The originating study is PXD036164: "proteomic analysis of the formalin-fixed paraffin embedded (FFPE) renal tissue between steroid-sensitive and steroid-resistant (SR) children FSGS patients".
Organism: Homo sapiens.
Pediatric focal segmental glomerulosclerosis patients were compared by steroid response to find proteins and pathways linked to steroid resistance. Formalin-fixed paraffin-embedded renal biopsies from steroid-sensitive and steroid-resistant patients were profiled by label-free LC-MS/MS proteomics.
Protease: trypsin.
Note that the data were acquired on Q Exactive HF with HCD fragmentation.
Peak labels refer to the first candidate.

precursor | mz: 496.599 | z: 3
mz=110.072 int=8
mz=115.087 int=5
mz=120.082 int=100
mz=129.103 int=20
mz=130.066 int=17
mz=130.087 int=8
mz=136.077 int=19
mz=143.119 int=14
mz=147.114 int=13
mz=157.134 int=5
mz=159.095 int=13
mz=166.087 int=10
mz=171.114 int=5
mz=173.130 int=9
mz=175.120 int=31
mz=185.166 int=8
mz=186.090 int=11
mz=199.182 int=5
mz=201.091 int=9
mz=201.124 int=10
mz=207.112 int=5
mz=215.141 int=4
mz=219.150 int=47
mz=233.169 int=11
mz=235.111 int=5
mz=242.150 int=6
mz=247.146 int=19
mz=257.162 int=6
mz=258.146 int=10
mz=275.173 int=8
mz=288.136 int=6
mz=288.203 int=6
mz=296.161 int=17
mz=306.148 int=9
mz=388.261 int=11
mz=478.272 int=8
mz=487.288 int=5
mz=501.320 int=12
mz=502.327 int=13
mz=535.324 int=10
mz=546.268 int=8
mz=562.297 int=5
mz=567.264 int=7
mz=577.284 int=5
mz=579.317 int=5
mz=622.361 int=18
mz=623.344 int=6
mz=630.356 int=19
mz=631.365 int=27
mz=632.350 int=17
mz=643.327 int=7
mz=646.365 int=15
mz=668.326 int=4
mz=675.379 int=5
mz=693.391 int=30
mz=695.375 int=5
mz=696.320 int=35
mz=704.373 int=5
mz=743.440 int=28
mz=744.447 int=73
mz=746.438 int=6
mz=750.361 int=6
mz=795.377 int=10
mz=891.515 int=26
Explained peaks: y1 = 147.114, y2 = 275.173, y3 = 388.261, y4 = 535.324, y5 = 622.361, y6 = 693.391, b5 = 696.320, b6 = 795.377, y1-H2O = 129.103, y1-NH3 = 130.087, y2-H2O = 257.162, y2-NH3 = 258.146, y6-H2O = 675.379, a5 = 668.326, int ASF-H2O = 288.136, int ASF = 306.148, imm(F) = 120.082, imm(Y) = 136.077
Assignment: M(ox)K(me)YWGVASFLQK [60%] or MK(me)YW(ox)GVASFLQK [25%]
From protein: Retinol-binding protein 4 (RBP4, P02753)
Location: 106-117
Species: Homo sapiens
Measured neutral mass: 1486.775 Da